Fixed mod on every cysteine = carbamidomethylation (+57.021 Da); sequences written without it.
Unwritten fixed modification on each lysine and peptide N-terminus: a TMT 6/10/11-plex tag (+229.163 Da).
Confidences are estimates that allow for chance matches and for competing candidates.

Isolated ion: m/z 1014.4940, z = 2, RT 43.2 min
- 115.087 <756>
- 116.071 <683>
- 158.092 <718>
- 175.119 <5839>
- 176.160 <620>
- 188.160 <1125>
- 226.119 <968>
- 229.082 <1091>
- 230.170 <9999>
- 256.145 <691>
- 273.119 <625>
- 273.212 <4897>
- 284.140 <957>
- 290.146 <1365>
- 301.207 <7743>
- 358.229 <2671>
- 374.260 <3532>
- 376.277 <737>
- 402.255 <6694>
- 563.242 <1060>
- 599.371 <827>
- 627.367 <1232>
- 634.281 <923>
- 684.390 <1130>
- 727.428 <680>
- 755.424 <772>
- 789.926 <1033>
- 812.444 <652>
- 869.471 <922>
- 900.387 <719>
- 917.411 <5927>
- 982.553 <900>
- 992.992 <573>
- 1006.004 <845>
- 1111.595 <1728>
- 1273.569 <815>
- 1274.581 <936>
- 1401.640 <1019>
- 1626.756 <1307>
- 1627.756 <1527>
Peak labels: 158.092 (y1-NH3) | 175.119 (y1) | 226.119 (internal PQ) | 230.170 (intact tag) | 256.145 (internal PW-CO) | 273.119 (y2-NH3) | 273.212 (a1) | 284.140 (internal PW) | 290.146 (y2) | 301.207 (b1) | 374.260 (a2) | 402.255 (b2) | 563.242 (y5) | 599.371 (a4) | 627.367 (b4) | 634.281 (y6) | 684.390 (b5) | 727.428 (a6) | 755.424 (b6) | 812.444 (b7) | 869.471 (b8) | 900.387 (y8-NH3) | 917.411 (y8) | 982.553 (b9) | 1111.595 (b10) | 1401.640 (y14) | 1626.756 (y16) | 1627.756 (y16 13C)
Best hit: ATPQGAGGLEPWAGSEDR (probable)
Chemical formula: C84[13C]4H135N24[15N]O30
Calculated monoisotopic mass: 2026.9911 Da
Mass error: -8.7 ppm
Share of listed intensity explained: 85%
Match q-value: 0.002
Measured neutral mass: 2026.973 Da
Order not fixed by the main ion series: P3-Q4, P11-W12, G14-E16

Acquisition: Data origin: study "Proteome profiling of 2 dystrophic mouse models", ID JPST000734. The biological source of the sample is Mus musculus. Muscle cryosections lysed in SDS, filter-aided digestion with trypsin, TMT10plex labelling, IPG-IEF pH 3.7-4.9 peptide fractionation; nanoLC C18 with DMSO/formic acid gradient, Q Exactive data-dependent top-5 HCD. Sample conditions: strain: C57BL/6 background; material: tibialis anterior muscle; health: mixed: healthy and Duchenne muscular dystrophy models; time: 16 weeks of age; multiplexed genotypes: wild type, mdx, mdx52 (3 mice each); fraction: IEF fraction 28. Proteins were proteolysed with trypsin. Fragmentation by HCD; spectra measured on Q Exactive.